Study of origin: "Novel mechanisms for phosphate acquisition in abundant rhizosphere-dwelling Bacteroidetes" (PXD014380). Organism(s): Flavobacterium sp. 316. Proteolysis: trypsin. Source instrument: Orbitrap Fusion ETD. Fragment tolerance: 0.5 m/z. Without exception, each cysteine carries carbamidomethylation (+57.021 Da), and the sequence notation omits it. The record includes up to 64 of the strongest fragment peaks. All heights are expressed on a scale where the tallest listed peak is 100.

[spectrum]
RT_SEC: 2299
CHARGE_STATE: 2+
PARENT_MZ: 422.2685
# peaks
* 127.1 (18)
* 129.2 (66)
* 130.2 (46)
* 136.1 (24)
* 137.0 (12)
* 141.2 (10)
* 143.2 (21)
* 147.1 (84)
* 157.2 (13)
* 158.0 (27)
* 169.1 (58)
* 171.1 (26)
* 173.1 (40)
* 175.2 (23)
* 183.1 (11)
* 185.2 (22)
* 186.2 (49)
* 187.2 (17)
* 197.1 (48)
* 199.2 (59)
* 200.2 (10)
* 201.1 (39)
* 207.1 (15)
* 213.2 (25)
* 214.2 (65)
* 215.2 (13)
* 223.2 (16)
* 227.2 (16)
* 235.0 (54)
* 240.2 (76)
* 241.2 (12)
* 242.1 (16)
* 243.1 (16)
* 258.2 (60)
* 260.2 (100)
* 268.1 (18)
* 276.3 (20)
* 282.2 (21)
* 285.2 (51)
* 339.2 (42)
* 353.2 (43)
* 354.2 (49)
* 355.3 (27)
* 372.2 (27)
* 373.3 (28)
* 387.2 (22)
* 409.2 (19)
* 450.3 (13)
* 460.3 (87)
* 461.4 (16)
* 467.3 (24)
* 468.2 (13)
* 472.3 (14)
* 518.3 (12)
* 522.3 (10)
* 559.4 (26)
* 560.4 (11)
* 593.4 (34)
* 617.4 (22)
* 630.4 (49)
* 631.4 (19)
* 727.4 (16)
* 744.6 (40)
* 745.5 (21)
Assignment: VNAVSILK (confidence 99%)
Mods: none | Molecular formula: C38H70N10O11 | Theoretical neutral mass: 842.5226 Da | Precursor mass error: -0.1 ppm | Share of listed intensity explained: 40% | Backbone bonds with an ion: 7 of 7 | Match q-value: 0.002 | Neutral mass: 842.522 Da | Order taken from the database: none
Assigned peaks: y1+ +K 147.1, y2+ +L 260.2, y3+ +I 373.3, y4+ +S 460.3, y5+ +V 559.4, y6+ +A 630.4, y7+ +N 744.6, b2+ +VN 214.2, b3+ +A 285.2, y1-H2O+ 129.2, y2-H2O+ 242.1, y7-NH3+ 727.4, b2-NH3+ 197.1, b3-NH3+ 268.1, a2+ 186.2, y4+ isotope 461.4, y5+ isotope 560.4, y6+ isotope 631.4, y7+ isotope 745.5